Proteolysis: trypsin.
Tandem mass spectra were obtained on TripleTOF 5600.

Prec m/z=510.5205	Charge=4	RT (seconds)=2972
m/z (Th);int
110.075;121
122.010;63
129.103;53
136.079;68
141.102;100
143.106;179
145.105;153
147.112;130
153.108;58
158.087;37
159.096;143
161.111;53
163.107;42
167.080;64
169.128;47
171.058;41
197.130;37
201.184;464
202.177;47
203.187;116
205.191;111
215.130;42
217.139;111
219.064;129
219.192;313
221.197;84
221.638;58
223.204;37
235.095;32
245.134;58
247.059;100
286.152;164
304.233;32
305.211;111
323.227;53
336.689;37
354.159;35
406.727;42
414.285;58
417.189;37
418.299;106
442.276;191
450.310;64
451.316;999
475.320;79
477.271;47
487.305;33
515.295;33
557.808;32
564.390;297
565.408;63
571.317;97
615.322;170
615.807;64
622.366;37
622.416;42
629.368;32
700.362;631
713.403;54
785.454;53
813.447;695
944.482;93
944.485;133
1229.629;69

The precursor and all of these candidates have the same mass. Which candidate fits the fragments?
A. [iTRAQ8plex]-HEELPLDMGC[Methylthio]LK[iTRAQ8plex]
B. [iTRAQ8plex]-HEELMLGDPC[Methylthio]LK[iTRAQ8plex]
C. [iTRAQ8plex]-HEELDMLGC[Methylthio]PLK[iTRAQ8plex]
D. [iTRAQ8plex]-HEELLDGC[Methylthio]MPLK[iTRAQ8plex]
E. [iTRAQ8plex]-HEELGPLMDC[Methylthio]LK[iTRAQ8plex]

Best fit: B
In terms of matched b and y ions, the counts are 7 for A, 10 for B, 8 for C, 6 for D and 7 for E.

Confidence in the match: firm
Ions assigned:
* 217.139 = internal LM-CO
* 219.064 = internal PC[Methylthio]-CO
* 221.638 = b1^2+
* 245.134 = internal LM
* 247.059 = internal PC[Methylthio]
* 414.285 = a1
* 442.276 = b1
* 451.316 = y1
* 557.808 = b7^2+
* 571.317 = b2
* 615.322 = b8^2+
* 700.362 = b3
* 713.403 = y3
* 785.454 = a4
* 813.447 = b4
* 944.482 = b5
* 1229.629 = b8